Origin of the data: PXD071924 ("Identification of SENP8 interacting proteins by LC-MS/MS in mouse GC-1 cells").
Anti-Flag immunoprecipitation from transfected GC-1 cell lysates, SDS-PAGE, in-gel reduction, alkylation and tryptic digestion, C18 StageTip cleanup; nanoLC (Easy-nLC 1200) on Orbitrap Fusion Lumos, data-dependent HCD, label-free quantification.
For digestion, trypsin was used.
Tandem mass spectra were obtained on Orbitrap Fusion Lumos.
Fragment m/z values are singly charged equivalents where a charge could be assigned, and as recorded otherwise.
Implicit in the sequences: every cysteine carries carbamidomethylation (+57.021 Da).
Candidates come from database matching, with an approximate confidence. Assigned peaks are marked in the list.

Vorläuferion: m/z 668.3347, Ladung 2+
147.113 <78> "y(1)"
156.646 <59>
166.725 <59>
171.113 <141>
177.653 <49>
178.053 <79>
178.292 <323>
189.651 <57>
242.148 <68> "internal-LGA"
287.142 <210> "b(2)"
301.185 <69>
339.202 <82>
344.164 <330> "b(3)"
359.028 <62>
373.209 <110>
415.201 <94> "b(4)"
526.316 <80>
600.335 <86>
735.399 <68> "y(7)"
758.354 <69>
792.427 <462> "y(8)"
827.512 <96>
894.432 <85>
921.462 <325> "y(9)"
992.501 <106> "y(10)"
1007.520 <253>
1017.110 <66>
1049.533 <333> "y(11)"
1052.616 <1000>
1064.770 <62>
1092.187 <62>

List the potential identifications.
(+42.01)-MLGAEGGEGFVVK [firm, 99%]